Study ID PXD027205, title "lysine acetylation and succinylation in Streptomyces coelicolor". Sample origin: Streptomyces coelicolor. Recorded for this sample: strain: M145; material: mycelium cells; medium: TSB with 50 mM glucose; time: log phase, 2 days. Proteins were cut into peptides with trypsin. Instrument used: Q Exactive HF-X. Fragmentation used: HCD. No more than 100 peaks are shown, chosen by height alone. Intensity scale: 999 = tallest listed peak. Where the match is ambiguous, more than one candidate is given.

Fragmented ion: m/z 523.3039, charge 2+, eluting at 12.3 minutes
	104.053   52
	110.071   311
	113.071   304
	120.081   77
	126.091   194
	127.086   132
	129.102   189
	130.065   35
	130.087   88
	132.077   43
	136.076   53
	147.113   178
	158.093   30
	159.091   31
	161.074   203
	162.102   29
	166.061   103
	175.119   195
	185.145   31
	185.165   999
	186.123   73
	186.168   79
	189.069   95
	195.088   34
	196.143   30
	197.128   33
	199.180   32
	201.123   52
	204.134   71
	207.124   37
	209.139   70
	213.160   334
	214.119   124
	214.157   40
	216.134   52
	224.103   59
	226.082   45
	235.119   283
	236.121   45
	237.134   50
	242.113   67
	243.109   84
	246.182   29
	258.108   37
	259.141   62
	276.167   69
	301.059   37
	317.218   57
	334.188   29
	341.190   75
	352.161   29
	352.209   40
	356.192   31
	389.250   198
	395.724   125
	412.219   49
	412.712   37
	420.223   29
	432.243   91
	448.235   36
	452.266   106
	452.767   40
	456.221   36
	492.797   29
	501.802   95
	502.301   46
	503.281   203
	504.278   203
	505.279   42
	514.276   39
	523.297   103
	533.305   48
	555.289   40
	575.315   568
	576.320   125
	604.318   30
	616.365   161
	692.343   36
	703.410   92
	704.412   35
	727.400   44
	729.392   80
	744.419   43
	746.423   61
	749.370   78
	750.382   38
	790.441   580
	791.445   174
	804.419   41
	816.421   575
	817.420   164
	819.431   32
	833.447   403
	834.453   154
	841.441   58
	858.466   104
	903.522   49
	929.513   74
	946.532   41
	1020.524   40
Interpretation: VLSK[+43.0058]ADLTR (likely, 65%); [+43.0058]-VLSKADLTR (long shot, 25%)
Source protein: Aminotransferase (SCO5136, Q9F334) | Location: 165-173
Matched peaks (best match):
ion	m/z
a2	185.165
y7-NH3	816.421
y5	575.315
y7	833.447
b2	213.160
y4	504.278
y3	389.250
y1	175.119
y7-NH3 M+1	817.420
y7 M+1	834.453
y5 M+1	576.320
y6-NH3	729.392
a2 M+1	186.168
y8-NH3	929.513
y2	276.167
y2-NH3	259.141
y6	746.423
y4 M+1	505.279
y8	946.532
y1-NH3	158.093